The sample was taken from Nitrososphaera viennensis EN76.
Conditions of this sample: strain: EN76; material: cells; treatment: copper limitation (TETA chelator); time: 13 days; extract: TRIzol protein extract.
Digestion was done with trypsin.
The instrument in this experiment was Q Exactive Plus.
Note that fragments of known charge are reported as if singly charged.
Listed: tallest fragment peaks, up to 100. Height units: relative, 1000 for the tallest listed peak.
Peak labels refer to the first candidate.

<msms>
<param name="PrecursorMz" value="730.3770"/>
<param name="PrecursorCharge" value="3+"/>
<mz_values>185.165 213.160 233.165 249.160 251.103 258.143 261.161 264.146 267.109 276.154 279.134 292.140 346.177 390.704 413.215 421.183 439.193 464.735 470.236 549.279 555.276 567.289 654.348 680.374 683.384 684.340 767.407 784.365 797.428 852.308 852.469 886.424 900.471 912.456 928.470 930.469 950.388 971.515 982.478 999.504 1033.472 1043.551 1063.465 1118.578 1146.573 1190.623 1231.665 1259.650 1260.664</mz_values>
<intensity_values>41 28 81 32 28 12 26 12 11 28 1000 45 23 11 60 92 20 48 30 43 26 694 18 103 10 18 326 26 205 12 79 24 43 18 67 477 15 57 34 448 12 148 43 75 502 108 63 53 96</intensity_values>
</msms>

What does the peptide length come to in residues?
Peptide length = 19 residues.

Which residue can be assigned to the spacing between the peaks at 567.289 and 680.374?
The residue matching the gap of 113.085 is leucine or isoleucine (L/I), residue mass 113.084.

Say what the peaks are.
276.154 = y2, 413.215 = y3, 470.236 = y4, 567.289 = y5, 680.374 = y6, 767.407 = y7, 930.469 = y8, 1043.551 = y9, 1190.623 = y10, 683.384 = b6, 797.428 = b7, 928.470 = b8, 464.735 = b8++, 999.504 = b9, 1146.573 = b10, 1259.650 = b11, 258.143 = y2-H2O, 549.279 = y5-H2O, 912.456 = y8-H2O, 390.704 = b7-NH3++, 982.478 = b9-NH3, 900.471 = a8, 971.515 = a9, 1118.578 = a10, 1231.665 = a11, 233.165 = internal-FI-CO, 251.103 = internal-YS, 261.161 = internal-FI, 267.109 = internal-HE, 292.140 = internal-PGH, 421.183 = internal-PGHE

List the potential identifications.
LADRLNNMAFIYSLPGHEK, 0.99

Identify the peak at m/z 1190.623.
m/z 1190.623 represents y10, namely the last 10 residues (FIYSLPGHEK), charge 1+.

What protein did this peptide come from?
Putative guanosine polyphosphate pyrophosphohydrolase/synthetase (NVIE_011070, A0A060HP45), residues 174 to 192.

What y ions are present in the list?
y2, y3, y4, y5, y6, y7, y8, y9 and y10.